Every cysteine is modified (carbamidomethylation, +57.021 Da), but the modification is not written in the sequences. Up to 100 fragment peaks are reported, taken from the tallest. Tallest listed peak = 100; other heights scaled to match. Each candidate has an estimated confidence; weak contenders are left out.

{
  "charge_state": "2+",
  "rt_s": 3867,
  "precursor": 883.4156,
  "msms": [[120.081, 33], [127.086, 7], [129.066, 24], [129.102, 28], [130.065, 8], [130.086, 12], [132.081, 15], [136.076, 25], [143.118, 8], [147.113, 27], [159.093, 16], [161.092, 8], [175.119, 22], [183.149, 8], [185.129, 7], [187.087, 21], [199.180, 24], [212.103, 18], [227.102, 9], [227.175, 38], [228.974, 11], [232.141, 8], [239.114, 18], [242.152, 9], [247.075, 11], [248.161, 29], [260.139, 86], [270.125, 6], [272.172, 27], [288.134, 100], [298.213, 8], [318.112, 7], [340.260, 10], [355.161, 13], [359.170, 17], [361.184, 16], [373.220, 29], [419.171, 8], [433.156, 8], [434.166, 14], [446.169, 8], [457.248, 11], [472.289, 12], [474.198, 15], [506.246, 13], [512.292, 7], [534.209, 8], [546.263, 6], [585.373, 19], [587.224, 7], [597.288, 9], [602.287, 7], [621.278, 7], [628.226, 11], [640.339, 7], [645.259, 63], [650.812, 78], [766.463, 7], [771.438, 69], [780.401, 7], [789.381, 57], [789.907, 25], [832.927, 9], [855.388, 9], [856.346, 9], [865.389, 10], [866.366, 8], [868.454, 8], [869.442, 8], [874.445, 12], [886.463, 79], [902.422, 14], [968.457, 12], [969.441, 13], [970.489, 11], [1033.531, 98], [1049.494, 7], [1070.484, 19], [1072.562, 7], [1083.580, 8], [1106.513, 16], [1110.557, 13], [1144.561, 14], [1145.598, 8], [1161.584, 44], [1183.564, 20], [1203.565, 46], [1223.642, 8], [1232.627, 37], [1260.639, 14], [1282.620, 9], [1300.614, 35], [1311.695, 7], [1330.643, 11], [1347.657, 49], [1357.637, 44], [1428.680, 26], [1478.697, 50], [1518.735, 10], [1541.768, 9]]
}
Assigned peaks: 175.119 [y1], 272.172 [y2], 373.220 [y3], 472.289 [y4], 771.438 [y7], 886.463 [y8], 1033.531 [y9], 1161.584 [y10], 1232.627 [y11], 1347.657 [y12], 1478.697 [y13], 288.134 [b2], 419.171 [b3], 868.454 [y8-H2O], 869.442 [y8-NH3], 1144.561 [y10-NH3], 270.125 [b2-H2O], 587.224 [b5-H2O], 260.139 [a2], 318.112 [internal MDA], 433.156 [internal WMD], 446.169 [internal MDAQ], 120.081 [immonium F], 159.093 [immonium W]
Hits:
1. TWMDAQFDGE[Methyl]VVTPR (toss-up, 50%)
Observed mass: 1764.817 Da

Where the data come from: The sample: organism: Metallosphaera javensis and Candidatus Micrarchaeota ARM-1; material: whole cells; treatment: co-culture with symbiont ARM-1. enzyme=trypsin. Instrument: Orbitrap Exploris 480 (fragmentation by HCD).